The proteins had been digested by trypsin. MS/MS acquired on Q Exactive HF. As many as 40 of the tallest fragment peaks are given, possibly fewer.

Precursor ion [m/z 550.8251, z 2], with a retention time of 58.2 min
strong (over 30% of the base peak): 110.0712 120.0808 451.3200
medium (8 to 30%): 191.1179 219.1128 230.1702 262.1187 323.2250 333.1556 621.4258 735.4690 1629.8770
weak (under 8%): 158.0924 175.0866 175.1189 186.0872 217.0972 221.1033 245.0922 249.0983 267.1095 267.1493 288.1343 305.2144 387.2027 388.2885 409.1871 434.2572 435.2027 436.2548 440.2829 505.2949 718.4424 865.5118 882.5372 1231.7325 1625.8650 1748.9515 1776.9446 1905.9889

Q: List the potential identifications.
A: AFFNAVK[+304.2071] [0.95]

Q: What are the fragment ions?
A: 120.0808 -> imm F; 158.0924 -> int NA-CO; 186.0872 -> int NA; 191.1179 -> a2; 219.1128 -> b2; 262.1187 -> int FN; 305.2144 -> tag ion; 333.1556 -> int FNA; 409.1871 -> int FFN; 451.3200 -> y1; 621.4258 -> y3; 718.4424 -> y4-NH3; 735.4690 -> y4; 865.5118 -> y5-NH3; 882.5372 -> y5

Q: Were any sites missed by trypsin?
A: There are none.